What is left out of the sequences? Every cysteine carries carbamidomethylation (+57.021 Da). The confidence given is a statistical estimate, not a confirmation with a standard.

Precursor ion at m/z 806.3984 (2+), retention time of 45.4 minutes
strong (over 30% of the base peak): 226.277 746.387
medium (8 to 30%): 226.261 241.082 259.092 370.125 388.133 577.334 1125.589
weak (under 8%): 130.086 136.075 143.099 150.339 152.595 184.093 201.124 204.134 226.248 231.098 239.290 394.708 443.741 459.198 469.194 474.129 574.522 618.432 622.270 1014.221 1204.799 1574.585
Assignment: EEEVYQEKPYIGK
ID confidence: fairly high, 90%
Modifications: none
Chemical formula: C73H110N16O25
Monoisotopic mass: 1610.7828 Da
Precursor error: -0.3 ppm
Matched intensity: 29%
Bonds covered: 5 of 12
Taxon: Chlamydomonas reinhardtii
Residues the ladder does not order: Y5-K8, P9-I11, G12-K13
Annotation:
* 130.086 = y(1)-NH3
* 136.075 = immonium Y
* 204.134 = y(2)
* 231.098 = a(2)
* 241.082 = b(2)-H2O
* 259.092 = b(2)
* 370.125 = b(3)-H2O
* 388.133 = b(3)
* 469.194 = b(4)-H2O
* 577.334 = y(5)
* 1125.589 = y(9)

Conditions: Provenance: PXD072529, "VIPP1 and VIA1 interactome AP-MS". The study covers Synechocystis sp. PCC 6803 and Chlamydomonas reinhardtii. Experimental condition: extract: co-immunoprecipitation eluate, in-gel trypsin digest. Cleaved with trypsin. Fragmentation mode: HCD.